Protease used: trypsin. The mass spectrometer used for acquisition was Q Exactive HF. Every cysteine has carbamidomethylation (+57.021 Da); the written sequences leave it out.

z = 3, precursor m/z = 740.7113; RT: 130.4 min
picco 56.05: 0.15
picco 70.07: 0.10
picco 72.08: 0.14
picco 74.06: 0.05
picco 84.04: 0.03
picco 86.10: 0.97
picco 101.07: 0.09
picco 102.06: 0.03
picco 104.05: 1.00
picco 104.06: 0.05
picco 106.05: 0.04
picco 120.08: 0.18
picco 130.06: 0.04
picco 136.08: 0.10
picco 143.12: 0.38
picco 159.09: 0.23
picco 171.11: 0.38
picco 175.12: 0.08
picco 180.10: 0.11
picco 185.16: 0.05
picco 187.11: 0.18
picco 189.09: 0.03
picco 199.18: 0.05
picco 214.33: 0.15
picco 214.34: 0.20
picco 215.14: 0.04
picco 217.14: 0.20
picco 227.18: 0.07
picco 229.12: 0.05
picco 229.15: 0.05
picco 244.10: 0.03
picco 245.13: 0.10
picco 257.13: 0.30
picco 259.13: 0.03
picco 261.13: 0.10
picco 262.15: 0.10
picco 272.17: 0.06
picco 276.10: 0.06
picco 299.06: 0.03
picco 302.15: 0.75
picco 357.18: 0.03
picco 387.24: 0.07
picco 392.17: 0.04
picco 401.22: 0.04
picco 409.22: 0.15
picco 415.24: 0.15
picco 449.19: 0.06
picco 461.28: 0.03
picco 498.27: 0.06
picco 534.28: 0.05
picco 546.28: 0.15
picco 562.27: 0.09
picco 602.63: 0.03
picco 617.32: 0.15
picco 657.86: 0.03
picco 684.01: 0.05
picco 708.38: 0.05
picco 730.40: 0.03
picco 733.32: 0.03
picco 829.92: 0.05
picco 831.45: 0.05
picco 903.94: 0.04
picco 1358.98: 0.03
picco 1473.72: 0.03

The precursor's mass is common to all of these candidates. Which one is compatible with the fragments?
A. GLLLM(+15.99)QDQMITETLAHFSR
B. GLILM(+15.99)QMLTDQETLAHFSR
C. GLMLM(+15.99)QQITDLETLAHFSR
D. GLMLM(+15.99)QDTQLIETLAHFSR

D; GLMLM(+15.99)QDTQLIETLAHFSR. b and y ions matched in the spectrum: 8 for A, 8 for B, 12 for C and 14 for D.

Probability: 0.99
Peak annotations: 104.05 (imm M) | 86.10 (imm L/I) | 302.15 (b3) | 171.11 (b2) | 143.12 (a2) | 217.14 (internal LM-28) | 120.08 (imm F) | 415.24 (b4) | 617.32 (y5) | 409.22 (y3) | 546.28 (y4) | 261.13 (internal LM(+15.99)) | 262.15 (y2) | 245.13 (internal LM) | 562.27 (b5) | 101.07 (imm Q) | 175.12 (y1) | 227.18 (internal LI) | 387.24 (a4) | 498.27 (b5-64) | 276.10 (internal M(+15.99)Q) | 829.92 (y14(2+)) | 199.18 (internal LI-28) | 534.28 (a5) | 708.38 (y12(2+)) | 831.45 (y7) | 74.06 (imm T) | 684.01 (y17(3+)) | 392.17 (internal MLM(+15.99)) | 215.14 (internal TL) | 657.86 (y11(2+)) | 730.40 (y6) | 84.04 (imm E-18) | 102.06 (imm E)